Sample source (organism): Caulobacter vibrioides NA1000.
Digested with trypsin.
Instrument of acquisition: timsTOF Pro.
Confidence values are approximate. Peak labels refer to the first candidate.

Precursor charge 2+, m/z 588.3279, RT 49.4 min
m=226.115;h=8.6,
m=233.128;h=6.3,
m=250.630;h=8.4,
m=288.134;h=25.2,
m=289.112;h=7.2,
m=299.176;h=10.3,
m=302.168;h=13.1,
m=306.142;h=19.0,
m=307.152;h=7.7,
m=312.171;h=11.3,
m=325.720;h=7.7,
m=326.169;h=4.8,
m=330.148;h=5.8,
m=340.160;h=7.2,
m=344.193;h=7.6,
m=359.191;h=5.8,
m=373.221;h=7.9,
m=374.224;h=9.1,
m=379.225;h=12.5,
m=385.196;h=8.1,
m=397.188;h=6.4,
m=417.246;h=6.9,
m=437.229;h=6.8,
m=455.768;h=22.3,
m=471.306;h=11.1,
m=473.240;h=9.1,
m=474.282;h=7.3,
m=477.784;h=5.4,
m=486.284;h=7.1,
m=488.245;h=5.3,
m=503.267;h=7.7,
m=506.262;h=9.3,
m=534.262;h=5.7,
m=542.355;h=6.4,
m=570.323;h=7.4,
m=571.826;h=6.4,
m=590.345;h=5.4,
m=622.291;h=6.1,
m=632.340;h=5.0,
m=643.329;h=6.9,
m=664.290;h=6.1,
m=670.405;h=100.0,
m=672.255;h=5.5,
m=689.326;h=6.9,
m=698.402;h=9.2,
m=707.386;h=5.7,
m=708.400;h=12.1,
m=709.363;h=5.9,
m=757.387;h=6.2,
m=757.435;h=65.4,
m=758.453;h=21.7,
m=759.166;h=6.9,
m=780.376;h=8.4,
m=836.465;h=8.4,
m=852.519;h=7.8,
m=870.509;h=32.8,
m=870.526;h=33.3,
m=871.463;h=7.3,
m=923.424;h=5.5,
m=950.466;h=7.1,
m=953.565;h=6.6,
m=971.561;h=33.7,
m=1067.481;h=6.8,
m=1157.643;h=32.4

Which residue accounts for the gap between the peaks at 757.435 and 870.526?
The step is 113.091; leucine or isoleucine (L/I) has residue mass 113.084 and matches it.

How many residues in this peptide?
Residue count: 10.

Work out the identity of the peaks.
y3 474.282; y5 670.405; y6 757.435; y6++ 379.225; y7 870.526; y8 971.561; y8++ 486.284; b3 306.142; b5 506.262; y7-H2O 852.519; y8-H2O 953.565; b3-H2O 288.134; b5-H2O 488.245; internal TLS 302.168

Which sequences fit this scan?
- GFTLSPVLWR (prob. 0.98)

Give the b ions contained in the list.
b3 and b5.

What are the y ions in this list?
y3, y5, y6, y7 and y8.

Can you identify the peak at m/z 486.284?
The signal at m/z 486.284 corresponds to y8++, namely the last 8 residues (TLSPVLWR), charge 2+.

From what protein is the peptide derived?
DNA topoisomerase 1 (topA, A0A0H3CA12), residues 149 to 158.